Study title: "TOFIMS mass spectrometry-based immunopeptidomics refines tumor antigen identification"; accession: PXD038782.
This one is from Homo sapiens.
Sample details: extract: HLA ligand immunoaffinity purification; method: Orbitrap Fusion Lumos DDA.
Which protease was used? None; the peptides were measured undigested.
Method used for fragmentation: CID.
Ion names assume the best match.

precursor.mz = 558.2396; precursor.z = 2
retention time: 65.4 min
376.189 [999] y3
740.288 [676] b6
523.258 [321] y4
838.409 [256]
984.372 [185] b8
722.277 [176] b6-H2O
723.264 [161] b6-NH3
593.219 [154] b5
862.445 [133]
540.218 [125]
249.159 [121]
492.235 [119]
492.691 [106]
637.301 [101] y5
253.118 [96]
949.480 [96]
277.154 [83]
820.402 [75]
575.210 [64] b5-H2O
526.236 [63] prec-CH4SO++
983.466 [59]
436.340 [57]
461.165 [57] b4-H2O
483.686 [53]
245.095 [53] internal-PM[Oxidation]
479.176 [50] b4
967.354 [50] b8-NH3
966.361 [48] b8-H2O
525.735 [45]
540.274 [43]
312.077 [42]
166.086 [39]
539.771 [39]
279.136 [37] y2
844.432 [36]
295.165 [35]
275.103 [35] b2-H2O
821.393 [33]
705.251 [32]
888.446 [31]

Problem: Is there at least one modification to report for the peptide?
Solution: Yes. Modification list: oxidation on M8.

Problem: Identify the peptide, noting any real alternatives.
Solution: EYGENFPM[Oxidation]L 99%

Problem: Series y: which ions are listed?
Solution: y2, y3, y4 and y5.

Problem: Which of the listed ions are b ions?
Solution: b4, b5, b6 and b8.